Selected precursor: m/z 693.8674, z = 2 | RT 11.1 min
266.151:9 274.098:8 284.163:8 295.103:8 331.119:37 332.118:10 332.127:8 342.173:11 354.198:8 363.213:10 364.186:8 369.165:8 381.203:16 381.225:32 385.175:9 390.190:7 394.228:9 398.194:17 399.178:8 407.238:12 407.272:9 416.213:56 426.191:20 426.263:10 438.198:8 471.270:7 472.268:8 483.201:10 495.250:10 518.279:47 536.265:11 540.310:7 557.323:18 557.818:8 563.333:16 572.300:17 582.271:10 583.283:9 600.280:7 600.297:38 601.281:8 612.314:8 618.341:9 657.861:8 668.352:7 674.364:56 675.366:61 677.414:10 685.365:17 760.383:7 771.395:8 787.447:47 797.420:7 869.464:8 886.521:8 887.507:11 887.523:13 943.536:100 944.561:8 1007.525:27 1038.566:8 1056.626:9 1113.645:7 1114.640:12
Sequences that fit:
1. SGEGIGVIGVHPHK (99%)
Mods: none
Elemental formula: C61H99N19O18
Precursor error: -15.3 ppm
Matched intensity: 50%
Measured neutral mass: 1385.720 Da
Cleavage: one end was not made by the enzyme
Order taken from the database: S1-E3, G9-V10, P12-K14
Identified fragments: [(274.10, "b3"), (331.12, "b4"), (363.21, "y3-H2O"), (381.23, "y3"), (394.23, "y7++"), (407.24, "internal IGVH"), (426.19, "b5-H2O"), (472.27, "y9++"), (518.28, "y4"), (557.32, "y11++"), (572.30, "a7"), (582.27, "b7-H2O"), (600.30, "b7"), (674.36, "y6"), (685.37, "p-NH3++"), (787.45, "y7"), (869.46, "b10"), (886.52, "y8"), (943.54, "y9"), (1056.63, "y10"), (1113.65, "y11")]

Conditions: Conditions of this sample: organism: Macaca fascicularis; material: sperm. The digest was prepared with trypsin. Spectra from timsTOF Pro.